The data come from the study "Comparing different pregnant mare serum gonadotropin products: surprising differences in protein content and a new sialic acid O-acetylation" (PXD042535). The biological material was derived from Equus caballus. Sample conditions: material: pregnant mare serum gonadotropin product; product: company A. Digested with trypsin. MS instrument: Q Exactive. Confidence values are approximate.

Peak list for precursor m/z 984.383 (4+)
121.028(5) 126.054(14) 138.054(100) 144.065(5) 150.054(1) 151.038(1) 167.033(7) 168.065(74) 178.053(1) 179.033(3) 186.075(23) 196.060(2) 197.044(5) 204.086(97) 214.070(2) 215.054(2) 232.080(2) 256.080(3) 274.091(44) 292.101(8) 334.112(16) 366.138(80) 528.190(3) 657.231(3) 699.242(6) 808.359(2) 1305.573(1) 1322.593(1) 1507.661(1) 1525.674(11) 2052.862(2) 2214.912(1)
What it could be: unidentified
Observed mass: 3933.503 Da